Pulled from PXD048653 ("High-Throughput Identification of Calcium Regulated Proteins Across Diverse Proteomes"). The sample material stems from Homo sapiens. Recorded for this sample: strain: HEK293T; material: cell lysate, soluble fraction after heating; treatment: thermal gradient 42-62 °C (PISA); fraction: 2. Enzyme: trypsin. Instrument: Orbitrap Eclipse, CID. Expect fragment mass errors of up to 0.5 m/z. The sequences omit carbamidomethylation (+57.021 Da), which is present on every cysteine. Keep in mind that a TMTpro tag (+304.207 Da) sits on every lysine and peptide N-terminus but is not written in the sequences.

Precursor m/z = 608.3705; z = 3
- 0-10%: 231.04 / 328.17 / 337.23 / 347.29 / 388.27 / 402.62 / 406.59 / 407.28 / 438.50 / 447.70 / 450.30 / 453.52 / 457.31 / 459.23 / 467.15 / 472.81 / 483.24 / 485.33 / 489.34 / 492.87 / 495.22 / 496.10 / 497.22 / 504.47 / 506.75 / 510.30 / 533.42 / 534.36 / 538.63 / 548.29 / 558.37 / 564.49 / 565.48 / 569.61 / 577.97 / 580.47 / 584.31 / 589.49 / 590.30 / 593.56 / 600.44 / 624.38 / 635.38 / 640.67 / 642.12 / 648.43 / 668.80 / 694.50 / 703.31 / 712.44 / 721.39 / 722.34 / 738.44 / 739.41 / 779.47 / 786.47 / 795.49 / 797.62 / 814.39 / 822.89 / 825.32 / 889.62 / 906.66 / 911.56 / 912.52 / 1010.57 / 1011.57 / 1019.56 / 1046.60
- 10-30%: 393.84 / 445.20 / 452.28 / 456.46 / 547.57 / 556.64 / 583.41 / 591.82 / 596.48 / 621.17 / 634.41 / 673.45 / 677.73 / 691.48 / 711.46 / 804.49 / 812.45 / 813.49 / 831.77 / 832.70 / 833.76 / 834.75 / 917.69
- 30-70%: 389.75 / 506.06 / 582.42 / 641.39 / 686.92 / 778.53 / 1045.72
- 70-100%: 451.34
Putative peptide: M[Oxidation]LFVTVTLFK (confidence 99%)
Calculated mass: 1822.0924 Da | Mass error: -1.5 ppm | Intensity explained: 22% | Backbone bonds with an ion: 4 of 9 | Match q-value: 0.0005 | Protein match: Isoform 6 of Nesprin-1 (SYNE1, Q8NF91-6) | Position in protein: 1713-1722
Labelled peaks:
451.34 → y1
456.46 → y5^2+
556.64 → y7^2+ or b7^2+
686.92 → b9^2+ or y9^2+
711.46 → y3
812.45 → y4
911.56 → y5
912.52 → b5
1011.57 → b6